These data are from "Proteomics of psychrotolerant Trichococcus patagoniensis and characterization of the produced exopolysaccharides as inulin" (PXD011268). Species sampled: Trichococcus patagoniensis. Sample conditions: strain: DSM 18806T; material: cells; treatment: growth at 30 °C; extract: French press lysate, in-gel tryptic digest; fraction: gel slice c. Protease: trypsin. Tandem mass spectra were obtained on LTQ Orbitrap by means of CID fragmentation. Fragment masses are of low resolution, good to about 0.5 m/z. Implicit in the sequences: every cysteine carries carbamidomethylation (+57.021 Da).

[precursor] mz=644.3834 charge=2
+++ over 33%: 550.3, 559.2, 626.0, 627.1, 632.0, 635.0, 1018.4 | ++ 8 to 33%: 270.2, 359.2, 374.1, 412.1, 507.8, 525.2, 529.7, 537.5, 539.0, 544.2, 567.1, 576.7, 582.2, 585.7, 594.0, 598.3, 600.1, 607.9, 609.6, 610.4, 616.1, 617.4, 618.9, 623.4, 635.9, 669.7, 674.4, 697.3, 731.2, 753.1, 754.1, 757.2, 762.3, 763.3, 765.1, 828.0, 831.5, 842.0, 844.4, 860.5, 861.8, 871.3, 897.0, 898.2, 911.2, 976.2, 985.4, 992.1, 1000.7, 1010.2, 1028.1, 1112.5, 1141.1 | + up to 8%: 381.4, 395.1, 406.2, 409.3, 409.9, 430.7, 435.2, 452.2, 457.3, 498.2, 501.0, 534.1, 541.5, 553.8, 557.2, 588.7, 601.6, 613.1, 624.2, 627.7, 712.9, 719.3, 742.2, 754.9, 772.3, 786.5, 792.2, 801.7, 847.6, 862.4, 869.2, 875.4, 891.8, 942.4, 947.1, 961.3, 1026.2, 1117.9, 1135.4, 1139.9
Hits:
  AVVGTEGTLTVIK (confidence 0.99)
Modifications: none | Mass error: +6.0 ppm | Bonds covered: 7 of 12
Fragment annotation: 359.2 (y3); 409.9 (b5-H2O); 430.7 (y8^2); 539.0 (b6-H2O); 550.3 (y11-H2O^2); 557.2 (b6); 559.2 (y11^2); 635.0 (precursor-H2O^2); 731.2 (y7); 911.2 (b10-H2O); 961.3 (y9); 1018.4 (y10); 1028.1 (b11)